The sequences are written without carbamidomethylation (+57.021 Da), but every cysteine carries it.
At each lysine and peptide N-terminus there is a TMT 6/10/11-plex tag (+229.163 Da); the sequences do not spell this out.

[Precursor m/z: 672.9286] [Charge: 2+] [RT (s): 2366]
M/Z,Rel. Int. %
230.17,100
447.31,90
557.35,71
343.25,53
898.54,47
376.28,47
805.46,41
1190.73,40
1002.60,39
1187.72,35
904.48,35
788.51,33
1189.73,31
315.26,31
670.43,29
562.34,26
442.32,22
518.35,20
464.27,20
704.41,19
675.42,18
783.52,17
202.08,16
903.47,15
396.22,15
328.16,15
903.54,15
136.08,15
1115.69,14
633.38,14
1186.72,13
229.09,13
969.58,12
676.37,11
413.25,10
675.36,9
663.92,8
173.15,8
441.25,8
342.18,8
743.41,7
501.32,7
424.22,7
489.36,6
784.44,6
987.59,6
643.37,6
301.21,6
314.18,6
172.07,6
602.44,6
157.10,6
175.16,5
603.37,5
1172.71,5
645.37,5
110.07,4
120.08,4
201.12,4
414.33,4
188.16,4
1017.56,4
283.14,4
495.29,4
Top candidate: LGVEDLIK
ID confidence: 35%
Not ruled out: LVGEDLIK [25%]; LDVIIEGK [10%]
Marked peaks, assuming the first:
- y1, 376.28
- y2, 489.36
- y3, 602.44
- y7, 1002.60
- b1, 343.25
- b5, 743.41
- b7, 969.58
- a1, 315.26
- precursor-H2O 2+, 663.92
- tag ion, 230.17

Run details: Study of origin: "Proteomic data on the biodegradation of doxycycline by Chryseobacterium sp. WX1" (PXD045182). Sample: Chryseobacterium sp. P567. Sample details: strain: WX1; material: cells; time: 24 h; medium: doxycycline degradation medium. For digestion, trypsin was used. Spectra from Orbitrap Exploris 480, fragmentation method HCD.